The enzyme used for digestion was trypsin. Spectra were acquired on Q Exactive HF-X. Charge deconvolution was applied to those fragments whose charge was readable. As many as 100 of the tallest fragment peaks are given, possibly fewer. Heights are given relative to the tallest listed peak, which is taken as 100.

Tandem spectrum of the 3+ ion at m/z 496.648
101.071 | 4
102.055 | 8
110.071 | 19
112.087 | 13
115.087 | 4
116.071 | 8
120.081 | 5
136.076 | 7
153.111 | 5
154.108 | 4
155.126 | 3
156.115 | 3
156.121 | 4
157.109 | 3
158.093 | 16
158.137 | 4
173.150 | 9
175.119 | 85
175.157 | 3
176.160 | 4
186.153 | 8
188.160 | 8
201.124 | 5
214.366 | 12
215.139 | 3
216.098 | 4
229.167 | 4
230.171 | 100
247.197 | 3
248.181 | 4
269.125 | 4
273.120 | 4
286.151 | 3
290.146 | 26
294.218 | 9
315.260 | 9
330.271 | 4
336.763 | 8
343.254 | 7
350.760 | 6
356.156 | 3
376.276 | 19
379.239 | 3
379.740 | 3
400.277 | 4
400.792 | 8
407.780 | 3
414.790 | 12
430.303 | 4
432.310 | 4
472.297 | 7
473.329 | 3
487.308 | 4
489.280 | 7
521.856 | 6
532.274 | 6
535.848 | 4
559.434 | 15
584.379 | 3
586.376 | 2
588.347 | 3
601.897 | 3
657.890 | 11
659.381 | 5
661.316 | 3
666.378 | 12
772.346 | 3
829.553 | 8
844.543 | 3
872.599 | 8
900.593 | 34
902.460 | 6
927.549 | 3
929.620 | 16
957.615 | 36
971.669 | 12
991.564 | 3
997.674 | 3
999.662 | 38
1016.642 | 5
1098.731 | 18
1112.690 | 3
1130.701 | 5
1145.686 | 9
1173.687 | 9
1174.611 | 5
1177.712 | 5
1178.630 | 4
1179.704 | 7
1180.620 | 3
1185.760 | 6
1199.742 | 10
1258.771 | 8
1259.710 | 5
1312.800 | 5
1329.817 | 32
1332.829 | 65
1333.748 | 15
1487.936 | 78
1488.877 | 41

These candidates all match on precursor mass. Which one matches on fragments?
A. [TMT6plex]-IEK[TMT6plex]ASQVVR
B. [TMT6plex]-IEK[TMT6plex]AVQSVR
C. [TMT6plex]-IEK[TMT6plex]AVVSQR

C
Matched ions (b and y): 9 for A, 11 for B and 13 for C.

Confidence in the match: confident
Fragment annotation: 101.071: immonium Q | 102.055: immonium E | 112.087: immonium R-NH3 | 157.109: y1-H2O | 158.093: y1-NH3 | 175.119: y1 | 230.171: whole tag | 286.151: y2-NH3 | 315.260: a1 | 343.254: b1 | 472.297: b2 | 489.280: y4 | 584.379: b7-H2O 2+ | 588.347: y5 | 659.381: y6 | 829.553: b3 | 872.599: a4 | 900.593: b4 | 971.669: a5 | 999.662: b5 | 1016.642: y7 | 1098.731: b6 | 1145.686: y8 | 1185.760: b7 | 1487.936: p